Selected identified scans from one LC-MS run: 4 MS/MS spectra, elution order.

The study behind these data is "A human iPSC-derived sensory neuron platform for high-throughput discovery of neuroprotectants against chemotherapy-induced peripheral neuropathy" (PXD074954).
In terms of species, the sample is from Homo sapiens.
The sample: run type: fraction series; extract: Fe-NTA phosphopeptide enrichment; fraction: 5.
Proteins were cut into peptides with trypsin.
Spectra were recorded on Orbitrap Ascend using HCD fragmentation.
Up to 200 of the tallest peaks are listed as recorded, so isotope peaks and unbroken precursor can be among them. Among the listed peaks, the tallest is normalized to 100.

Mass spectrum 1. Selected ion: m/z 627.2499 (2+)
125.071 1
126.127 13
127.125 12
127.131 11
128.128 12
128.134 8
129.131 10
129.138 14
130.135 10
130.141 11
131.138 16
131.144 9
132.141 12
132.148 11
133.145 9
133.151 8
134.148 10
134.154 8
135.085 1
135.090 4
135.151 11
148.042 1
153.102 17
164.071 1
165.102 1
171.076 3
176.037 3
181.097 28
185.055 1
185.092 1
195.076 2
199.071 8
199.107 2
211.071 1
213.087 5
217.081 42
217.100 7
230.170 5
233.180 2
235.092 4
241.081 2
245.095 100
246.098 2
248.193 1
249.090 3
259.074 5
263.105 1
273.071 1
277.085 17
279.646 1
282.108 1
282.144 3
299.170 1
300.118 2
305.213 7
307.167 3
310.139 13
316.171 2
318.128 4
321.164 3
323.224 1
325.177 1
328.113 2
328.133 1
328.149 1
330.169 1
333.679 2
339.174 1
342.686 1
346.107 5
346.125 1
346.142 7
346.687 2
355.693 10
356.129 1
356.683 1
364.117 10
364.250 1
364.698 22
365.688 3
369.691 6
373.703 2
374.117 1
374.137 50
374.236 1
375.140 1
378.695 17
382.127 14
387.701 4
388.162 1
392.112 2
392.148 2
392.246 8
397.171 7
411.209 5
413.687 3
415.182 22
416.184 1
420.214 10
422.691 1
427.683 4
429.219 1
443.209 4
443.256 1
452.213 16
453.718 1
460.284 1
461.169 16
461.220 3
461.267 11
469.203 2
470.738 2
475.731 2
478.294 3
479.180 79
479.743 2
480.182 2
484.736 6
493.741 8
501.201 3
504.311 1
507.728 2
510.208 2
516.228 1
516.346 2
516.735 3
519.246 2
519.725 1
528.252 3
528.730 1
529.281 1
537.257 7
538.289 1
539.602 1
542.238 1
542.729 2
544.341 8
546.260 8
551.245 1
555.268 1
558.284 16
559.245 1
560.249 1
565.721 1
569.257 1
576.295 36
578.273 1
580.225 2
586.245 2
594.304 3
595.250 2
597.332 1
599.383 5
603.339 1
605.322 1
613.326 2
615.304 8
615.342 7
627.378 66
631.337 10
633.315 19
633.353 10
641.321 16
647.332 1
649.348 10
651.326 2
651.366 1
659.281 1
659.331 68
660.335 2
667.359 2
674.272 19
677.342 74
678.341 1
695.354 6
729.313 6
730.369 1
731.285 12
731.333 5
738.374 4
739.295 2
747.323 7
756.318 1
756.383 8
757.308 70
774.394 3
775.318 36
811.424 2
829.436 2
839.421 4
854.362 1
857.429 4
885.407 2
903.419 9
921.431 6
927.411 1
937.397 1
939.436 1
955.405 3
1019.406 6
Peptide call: [TMTpro]-SS[Phospho]DTPM[Oxidation]ES (prob. 98%)
Mods: a TMTpro tag on the N-terminus, phosphorylation on S2 and oxidation on M6; Precursor mass error: -0.2 ppm; Bond coverage: 6 of 7; From protein: Periodic tryptophan protein 1 homolog (PWP1, Q13610)
Ions assigned:
479.180  y4
677.342  b4-H3PO4
757.308  b4-H2O
374.137  int(PM[Oxidation]E)
217.081  y2-H2O
576.295  b3-H3PO4
775.318  b4
415.182  y4-CH4SO
674.272  b3
461.169  y4-H2O
131.138  tag reporter
382.127  y3
129.138  tag reporter
126.127  tag reporter
128.128  tag reporter
127.125  tag reporter
132.141  tag reporter
127.131  tag reporter
130.141  tag reporter
135.151  tag reporter
132.148  tag reporter
461.267  b2-H3PO4
130.135  tag reporter
364.117  y3-H2O
129.131  tag reporter
134.148  tag reporter
133.145  tag reporter
131.144  tag reporter
128.134  tag reporter
392.246  b1
134.154  tag reporter
133.151  tag reporter
346.142  int(TPM[Oxidation])
305.213  whole tag
747.323  a4
921.431  b6-H3PO4
1019.406  b6
235.092  y2
318.128  y3-CH4SO
774.394  b5-H3PO4
955.405  b6-CH4SO
480.182  y4+i
595.250  precursor-CH4SO(2+)
580.225  y5
364.250  a1
516.228  y5-CH4SO
375.140  int(PM[Oxidation]E)+i
416.184  y4-CH4SO+i
559.245  b2
678.341  b4-H3PO4+i
854.362  b5-H2O
356.129  int(PM[Oxidation]E-H2O)
328.133  int(TPM[Oxidation]-H2O)

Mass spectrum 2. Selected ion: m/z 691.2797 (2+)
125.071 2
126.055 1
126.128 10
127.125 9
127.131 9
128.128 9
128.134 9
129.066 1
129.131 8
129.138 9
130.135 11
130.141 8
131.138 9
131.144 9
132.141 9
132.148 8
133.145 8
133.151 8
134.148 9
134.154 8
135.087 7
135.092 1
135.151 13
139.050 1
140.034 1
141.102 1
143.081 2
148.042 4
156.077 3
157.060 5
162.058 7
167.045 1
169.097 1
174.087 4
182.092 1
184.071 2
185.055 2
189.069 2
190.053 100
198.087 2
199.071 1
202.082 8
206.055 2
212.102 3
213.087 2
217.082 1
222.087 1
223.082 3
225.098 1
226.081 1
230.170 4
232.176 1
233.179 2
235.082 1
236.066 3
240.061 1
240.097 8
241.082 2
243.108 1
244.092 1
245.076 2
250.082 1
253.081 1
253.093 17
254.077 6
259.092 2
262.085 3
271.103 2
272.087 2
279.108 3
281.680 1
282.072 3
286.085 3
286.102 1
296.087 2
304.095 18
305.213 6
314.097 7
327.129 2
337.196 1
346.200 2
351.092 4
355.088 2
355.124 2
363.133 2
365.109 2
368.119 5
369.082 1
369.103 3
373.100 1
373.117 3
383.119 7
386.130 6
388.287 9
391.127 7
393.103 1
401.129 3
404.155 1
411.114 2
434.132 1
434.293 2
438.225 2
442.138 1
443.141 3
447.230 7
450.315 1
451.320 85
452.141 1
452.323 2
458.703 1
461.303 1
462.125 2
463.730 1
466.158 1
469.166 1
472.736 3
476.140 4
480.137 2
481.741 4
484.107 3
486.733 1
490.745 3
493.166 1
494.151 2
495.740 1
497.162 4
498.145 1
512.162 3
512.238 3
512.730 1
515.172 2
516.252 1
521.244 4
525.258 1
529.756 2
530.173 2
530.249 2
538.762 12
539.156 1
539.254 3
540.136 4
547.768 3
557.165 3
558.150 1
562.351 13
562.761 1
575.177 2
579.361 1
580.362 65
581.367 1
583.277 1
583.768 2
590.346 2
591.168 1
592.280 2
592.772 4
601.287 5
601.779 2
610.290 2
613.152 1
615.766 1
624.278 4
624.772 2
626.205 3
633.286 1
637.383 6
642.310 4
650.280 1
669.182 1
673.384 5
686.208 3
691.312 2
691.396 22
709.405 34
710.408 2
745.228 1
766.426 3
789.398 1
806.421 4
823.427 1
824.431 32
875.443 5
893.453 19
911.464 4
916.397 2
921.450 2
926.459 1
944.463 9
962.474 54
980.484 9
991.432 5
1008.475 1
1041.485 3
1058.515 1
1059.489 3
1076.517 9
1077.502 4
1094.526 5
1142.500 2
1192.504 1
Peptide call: [Acetyl]-M[Oxidation]NSS[Phospho]DEEK[TMTpro] (prob. 98%)
Mods: acetylation on the N-terminus, oxidation on M1, phosphorylation on S4 and a TMTpro tag on K8; Precursor mass error: +0.6 ppm; Bond coverage: 7 of 7; From protein: Shootin-1 (SHTN1, A0MZ66)
Ions assigned:
190.053  b1
451.320  y1
580.362  y2
709.405  y3
824.431  y4
691.396  y3-H2O
893.453  y5-H3PO4
304.095  b2
135.151  tag reporter
562.351  y2-H2O
130.135  tag reporter
126.128  tag reporter
980.484  y6-H3PO4
131.138  tag reporter
127.125  tag reporter
131.144  tag reporter
129.138  tag reporter
134.148  tag reporter
128.134  tag reporter
132.141  tag reporter
127.131  tag reporter
128.128  tag reporter
133.145  tag reporter
133.151  tag reporter
132.148  tag reporter
130.141  tag reporter
129.131  tag reporter
134.154  tag reporter
202.082  int(NS)
240.097  b2-CH4SO
162.058  a1
447.230  y5-H3PO4(2+)
391.127  b3
305.213  whole tag
1094.526  y7-H3PO4
991.432  y5
174.087  int(NS-CO)
806.421  y4-H2O
490.745  y6-H3PO4(2+)
286.085  b2-H2O
373.117  b3-H2O
484.107  int(NSS[Phospho]D)
547.768  y7-H3PO4(2+)
452.323  y1+i
184.071  int(NS-H2O)
241.082  int(EE-H2O)
710.408  y3+i
259.092  int(EE)
363.133  a3
245.076  int(DE)
327.129  b3-CH4SO
434.293  y1-NH3
575.177  b5-H3PO4
581.367  y2+i
217.082  int(DE-CO)
1192.504  y7
369.082  int(NSS[Phospho])

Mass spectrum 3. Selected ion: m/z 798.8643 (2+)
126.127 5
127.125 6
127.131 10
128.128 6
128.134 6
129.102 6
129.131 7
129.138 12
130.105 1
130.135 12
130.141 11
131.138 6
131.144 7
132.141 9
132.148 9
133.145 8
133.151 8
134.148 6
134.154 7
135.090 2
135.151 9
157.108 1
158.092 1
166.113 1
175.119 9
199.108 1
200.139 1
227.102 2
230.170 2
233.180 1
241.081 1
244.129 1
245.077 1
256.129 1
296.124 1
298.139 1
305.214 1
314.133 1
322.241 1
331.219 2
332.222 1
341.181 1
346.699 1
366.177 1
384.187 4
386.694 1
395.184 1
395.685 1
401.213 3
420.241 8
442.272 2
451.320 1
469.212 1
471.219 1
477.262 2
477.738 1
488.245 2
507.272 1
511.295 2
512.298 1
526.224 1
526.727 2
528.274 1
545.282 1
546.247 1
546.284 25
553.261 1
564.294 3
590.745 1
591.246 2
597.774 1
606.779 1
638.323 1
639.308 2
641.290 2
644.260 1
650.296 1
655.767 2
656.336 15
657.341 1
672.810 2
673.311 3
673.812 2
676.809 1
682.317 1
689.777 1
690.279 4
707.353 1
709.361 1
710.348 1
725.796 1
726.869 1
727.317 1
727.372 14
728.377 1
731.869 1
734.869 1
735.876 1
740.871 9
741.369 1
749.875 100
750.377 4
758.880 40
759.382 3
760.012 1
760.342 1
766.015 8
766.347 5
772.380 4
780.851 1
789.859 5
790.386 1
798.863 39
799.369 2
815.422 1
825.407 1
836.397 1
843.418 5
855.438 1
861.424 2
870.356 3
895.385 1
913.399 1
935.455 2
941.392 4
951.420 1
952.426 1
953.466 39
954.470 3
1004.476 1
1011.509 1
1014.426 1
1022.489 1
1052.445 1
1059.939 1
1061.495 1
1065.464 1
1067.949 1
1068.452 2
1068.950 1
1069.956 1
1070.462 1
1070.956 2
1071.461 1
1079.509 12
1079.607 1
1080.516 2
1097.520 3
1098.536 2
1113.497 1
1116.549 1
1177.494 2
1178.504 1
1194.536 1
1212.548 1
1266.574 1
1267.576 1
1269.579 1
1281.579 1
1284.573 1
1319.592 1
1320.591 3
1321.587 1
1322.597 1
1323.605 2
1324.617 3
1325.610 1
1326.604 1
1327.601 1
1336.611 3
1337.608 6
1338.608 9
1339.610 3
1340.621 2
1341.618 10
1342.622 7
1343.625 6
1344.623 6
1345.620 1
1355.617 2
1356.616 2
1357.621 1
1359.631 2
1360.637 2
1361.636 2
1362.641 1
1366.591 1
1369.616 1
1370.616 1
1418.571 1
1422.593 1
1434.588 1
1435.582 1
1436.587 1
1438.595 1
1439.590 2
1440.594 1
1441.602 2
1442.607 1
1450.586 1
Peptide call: [TMTpro]-DGS[Phospho]PEAPASPER (prob. 99%)
Mods: a TMTpro tag on the N-terminus and phosphorylation on S3; Precursor mass error: -0.8 ppm; Bond coverage: 8 of 11; From protein: Microtubule-associated protein 2 (MAP2, P11137)
Ions assigned:
749.875  precursor-H3PO4(2+)
798.863  precursor(2+)
953.466  y9
546.284  b3-H3PO4
656.336  y6
727.372  y7
130.135  tag reporter
129.138  tag reporter
1079.509  y11-H3PO4
130.141  tag reporter
127.131  tag reporter
132.148  tag reporter
175.119  y1
135.151  tag reporter
132.141  tag reporter
133.145  tag reporter
133.151  tag reporter
420.241  b1
129.131  tag reporter
134.154  tag reporter
131.144  tag reporter
128.128  tag reporter
131.138  tag reporter
128.134  tag reporter
134.148  tag reporter
127.125  tag reporter
126.127  tag reporter
789.859  precursor-H2O(2+)
843.418  b6-H3PO4
384.187  y3-NH3
941.392  b6
750.377  precursor-H3PO4(2+)+i
772.380  b5-H3PO4
401.213  y3
954.470  y9+i
870.356  b5
1177.494  y11
488.245  y4
1080.516  y11-H3PO4+i
799.369  precursor(2+)+i
639.308  y6-NH3
227.102  int(PE)
935.455  y9-H2O
477.262  b2
305.214  whole tag
471.219  y4-NH3
1022.489  y10-H3PO4
1011.509  b8-H3PO4
709.361  y7-H2O
644.260  b3
1178.504  y11+i
158.092  y1-NH3
710.348  y7-NH3
657.341  y6+i
256.129  int(PAS)
728.377  y7+i
553.261  int(PEAPAS)
638.323  y6-H2O
298.139  int(PEA)
314.133  int(SPE)
296.124  int(SPE-H2O)
913.399  a6
199.108  int(PE-CO)
157.108  y1-H2O

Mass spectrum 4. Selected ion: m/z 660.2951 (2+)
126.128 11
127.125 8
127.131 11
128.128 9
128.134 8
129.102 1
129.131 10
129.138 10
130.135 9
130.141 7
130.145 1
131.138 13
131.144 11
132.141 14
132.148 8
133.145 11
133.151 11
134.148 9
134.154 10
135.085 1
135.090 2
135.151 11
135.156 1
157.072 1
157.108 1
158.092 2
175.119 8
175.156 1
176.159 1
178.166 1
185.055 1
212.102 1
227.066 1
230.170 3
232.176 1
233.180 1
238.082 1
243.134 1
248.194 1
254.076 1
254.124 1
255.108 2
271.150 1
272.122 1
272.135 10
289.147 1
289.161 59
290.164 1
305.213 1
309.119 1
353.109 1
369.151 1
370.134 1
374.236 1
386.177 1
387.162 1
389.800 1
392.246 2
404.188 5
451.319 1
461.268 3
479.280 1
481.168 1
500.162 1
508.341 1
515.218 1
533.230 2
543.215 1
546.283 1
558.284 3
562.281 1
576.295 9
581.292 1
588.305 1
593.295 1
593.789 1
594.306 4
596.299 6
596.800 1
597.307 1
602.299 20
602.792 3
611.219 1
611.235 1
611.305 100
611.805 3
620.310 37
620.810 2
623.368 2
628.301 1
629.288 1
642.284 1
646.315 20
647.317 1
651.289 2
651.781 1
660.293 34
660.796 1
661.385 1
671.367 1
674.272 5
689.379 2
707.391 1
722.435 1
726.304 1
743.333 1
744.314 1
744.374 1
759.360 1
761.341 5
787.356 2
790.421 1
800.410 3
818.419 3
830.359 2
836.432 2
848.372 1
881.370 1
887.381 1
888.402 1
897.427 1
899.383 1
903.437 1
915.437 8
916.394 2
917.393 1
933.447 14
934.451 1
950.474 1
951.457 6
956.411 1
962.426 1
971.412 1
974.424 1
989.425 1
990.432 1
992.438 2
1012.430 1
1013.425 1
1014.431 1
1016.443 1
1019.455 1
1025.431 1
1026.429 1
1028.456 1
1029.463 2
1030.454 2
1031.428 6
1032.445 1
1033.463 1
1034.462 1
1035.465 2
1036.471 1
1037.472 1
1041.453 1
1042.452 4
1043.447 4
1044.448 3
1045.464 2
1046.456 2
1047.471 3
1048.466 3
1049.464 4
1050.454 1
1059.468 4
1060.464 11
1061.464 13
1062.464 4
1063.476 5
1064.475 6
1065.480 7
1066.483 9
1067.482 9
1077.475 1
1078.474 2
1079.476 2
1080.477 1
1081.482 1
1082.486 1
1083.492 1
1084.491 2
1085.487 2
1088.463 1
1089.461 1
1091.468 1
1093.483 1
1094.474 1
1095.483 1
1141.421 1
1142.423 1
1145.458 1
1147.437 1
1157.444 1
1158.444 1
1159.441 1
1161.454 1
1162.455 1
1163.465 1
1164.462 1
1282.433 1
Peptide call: [TMTpro]-SS[Phospho]DLEDNR (prob. 98%)
Mods: a TMTpro tag on the N-terminus and phosphorylation on S2; Precursor mass error: +2.2 ppm; Bond coverage: 7 of 7; From protein: Signal-induced proliferation-associated 1-like protein 1 (SIPA1L1, O43166)
Ions assigned:
611.305  precursor-H3PO4(2+)
289.161  y2
660.293  precursor(2+)
646.315  y5
132.141  tag reporter
933.447  b6-H3PO4
131.138  tag reporter
127.131  tag reporter
135.151  tag reporter
133.145  tag reporter
131.144  tag reporter
133.151  tag reporter
126.128  tag reporter
129.138  tag reporter
134.154  tag reporter
129.131  tag reporter
272.135  y2-NH3
130.135  tag reporter
134.148  tag reporter
576.295  b3-H3PO4
128.128  tag reporter
132.148  tag reporter
175.119  y1
127.125  tag reporter
128.134  tag reporter
130.141  tag reporter
1031.428  b6
674.272  b3
404.188  y3
761.341  y6
611.805  precursor-H3PO4(2+)+i
818.419  b5-H3PO4
461.268  b2-H3PO4
158.092  y1-NH3
651.289  precursor-H2O(2+)
392.246  b1
689.379  b4-H3PO4
533.230  y4
916.394  b5
830.359  y7-H3PO4
787.356  b4
305.213  whole tag
917.393  b5+i
651.781  precursor-NH3(2+)
387.162  y3-NH3
629.288  y5-NH3
744.314  y6-NH3
647.317  y5+i
271.150  y2-H2O
628.301  y5-H2O
290.164  y2+i
759.360  a4
157.108  y1-H2O
515.218  y4-H2O
660.796  precursor(2+)+i
934.451  b6-H3PO4+i
130.145  tag reporter
135.156  tag reporter
1145.458  b7
243.134  int(LE)
743.333  y6-H2O
888.402  a5
386.177  y3-H2O